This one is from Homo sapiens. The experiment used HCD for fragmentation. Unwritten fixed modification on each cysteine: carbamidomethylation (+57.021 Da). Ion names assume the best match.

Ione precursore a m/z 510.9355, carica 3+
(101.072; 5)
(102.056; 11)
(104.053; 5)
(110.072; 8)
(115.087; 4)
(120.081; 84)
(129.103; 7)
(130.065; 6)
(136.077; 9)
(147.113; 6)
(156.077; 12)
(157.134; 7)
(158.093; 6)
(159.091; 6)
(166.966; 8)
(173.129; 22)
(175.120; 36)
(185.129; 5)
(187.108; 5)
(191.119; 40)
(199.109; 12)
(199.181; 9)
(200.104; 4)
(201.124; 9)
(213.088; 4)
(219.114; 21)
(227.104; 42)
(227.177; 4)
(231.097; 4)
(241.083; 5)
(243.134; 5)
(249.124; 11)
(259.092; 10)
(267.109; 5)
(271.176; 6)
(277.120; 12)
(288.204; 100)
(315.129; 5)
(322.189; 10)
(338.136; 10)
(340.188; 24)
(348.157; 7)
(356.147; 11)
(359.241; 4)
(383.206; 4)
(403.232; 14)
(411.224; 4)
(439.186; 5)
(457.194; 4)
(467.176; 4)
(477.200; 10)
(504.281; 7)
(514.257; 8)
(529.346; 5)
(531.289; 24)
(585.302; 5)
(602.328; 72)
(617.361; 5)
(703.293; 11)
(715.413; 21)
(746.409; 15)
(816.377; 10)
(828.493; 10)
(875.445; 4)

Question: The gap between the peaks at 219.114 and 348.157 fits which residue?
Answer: The gap comes to 129.043. The residue that fits is glutamate (E), residue mass 129.043.

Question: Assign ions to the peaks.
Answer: 175.120 [y1 +R], 288.204 [y2 +I], 403.232 [y3 +D], 531.289 [y4 +Q], 602.328 [y5 +A], 715.413 [y6 +L], 828.493 [y7 +L], 219.114 [b2 +AF], 348.157 [b3 +E], 477.200 [b4 +E], 703.293 [b6 +PE], 816.377 [b7 +L], 158.093 [y1-NH3], 271.176 [y2-NH3], 585.302 [y5-NH3], 191.119 [a2], 157.134 [int LA-CO], 185.129 [int LA], 199.109 [int EP-CO], 199.181 [int LL-CO], 200.104 [int AQ], 227.104 [int EP], 227.177 [int LL], 231.097 [int EE-CO], 241.083 [int EE-H2O], 243.134 [int EL], 249.124 [int FE-CO], 259.092 [int EE], 277.120 [int FE], 315.129 [int AQD], 338.136 [int EEP-H2O], 340.188 [int PEL], 356.147 [int EEP], 101.072 [immonium Q], 102.056 [immonium E], 120.081 [immonium F]

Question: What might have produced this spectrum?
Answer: AFEEPELLAQDIR (confidence 99%)

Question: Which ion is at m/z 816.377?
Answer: The peak at m/z 816.377 comes from b7, that is, the first 7 residues (AFEEPEL), charge 1+.

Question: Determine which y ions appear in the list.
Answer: y1, y2, y3, y4, y5, y6 and y7.

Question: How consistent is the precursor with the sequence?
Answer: The expected m/z is 510.9315, making the error +7.9 ppm.

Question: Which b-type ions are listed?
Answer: b2, b3, b4, b6 and b7.